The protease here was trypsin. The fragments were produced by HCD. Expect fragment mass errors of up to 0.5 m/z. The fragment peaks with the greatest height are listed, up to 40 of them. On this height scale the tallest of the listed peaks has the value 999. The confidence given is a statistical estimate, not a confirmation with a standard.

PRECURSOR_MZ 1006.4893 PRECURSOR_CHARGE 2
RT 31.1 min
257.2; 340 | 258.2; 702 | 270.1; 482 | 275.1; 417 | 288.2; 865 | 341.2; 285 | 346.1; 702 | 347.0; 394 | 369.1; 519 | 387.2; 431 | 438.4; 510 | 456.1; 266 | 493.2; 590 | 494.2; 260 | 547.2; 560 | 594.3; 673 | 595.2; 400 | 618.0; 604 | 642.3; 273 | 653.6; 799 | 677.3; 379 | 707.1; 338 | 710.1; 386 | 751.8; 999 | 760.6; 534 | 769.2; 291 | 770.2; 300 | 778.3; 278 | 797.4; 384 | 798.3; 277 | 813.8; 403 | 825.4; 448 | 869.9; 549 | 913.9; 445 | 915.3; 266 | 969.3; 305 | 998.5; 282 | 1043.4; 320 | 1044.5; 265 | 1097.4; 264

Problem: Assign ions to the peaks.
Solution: 275.1: y2 +QK, 346.1: y3 +A, 493.2: y4 +F, 594.3: y5 +T, 778.3: y7 +AL, 915.3: y8 +H, 1043.4: y10 +GA, 677.3: y13++ +HGD, 813.8: y15++ +C(cam)I, 913.9: y17++ +TV, 288.2: b3 +ADT, 387.2: b4 +V, 547.2: b5 +C(cam), 797.4: b7 +IH, 969.3: b9 +GD, 1097.4: b11 +GA, 257.2: y2-H2O, 270.1: b3-H2O, 369.1: b4-H2O, 642.3: b6-H2O, 769.2: a7, 494.2: y4 isotope, 1044.5: y10 isotope

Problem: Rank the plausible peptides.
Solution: ADTVC(cam)IHGDGAHALTFAQK
Probability correct: 99%
Could also be: none in contention

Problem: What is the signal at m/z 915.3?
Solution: At m/z 915.3 the ion is y8, which denotes the last 8 residues (HALTFAQK), charge 1+.

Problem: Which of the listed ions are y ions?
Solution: y2, y3, y4, y5, y7, y8, y10, y13, y15 and y17.